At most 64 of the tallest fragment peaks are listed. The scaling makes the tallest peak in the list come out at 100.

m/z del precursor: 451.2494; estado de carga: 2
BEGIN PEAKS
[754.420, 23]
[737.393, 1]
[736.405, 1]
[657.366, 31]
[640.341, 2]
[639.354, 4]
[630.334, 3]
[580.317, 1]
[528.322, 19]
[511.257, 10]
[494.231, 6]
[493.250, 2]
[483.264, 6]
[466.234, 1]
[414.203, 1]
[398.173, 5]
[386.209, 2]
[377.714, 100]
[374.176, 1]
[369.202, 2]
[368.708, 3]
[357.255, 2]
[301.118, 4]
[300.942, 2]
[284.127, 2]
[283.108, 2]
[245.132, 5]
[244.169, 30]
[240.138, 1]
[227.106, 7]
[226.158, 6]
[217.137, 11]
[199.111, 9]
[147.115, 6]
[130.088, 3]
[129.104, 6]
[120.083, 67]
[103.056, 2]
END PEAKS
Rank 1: FPEGNLPK 0.99
Modifications: none
Formula: C42H64N10O12
Theoretical neutral mass: 900.4705 Da
Explained intensity: 94%
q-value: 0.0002
Protein: ATP synthase subunit beta (atpD, A0A2X0QPK8)
Location: 28-35
Protein's organism: Brochothrix thermosphacta
Order taken from the database: G4-N5
Assignments:
BEGIN PEAKS
[754.420, 23] y7
[737.393, 1] y7-NH3
[736.405, 1] y7-H2O
[657.366, 31] y6
[640.341, 2] y6-NH3
[639.354, 4] y6-H2O
[630.334, 3] ?
[580.317, 1] ?
[528.322, 19] y5
[511.257, 10] internal PEGNL
[494.231, 6] ?
[493.250, 2] ?
[483.264, 6] ?
[466.234, 1] ?
[414.203, 1] internal EGNL
[398.173, 5] internal PEGN
[386.209, 2] ?
[377.714, 100] y7²⁺
[374.176, 1] b3
[369.202, 2] y7-NH3²⁺
[368.708, 3] y7-H2O²⁺
[357.255, 2] y3
[301.118, 4] internal EGN
[300.942, 2] ?
[284.127, 2] internal PEG
[283.108, 2] internal EGN-H2O
[245.132, 5] b2
[244.169, 30] y2
[240.138, 1] ?
[227.106, 7] internal PE
[226.158, 6] y2-H2O
[217.137, 11] a2
[199.111, 9] internal PE-CO
[147.115, 6] y1
[130.088, 3] y1-NH3
[129.104, 6] y1-H2O
[120.083, 67] immonium F
[103.056, 2] ?
END PEAKS

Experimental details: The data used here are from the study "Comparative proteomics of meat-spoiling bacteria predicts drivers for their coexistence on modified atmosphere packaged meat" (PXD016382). Sample conditions: material: bacterial cells; medium: meat simulation medium; time: exponential growth phase. Proteolysis was carried out with trypsin. Spectra from Q Exactive HF-X, fragmentation method HCD.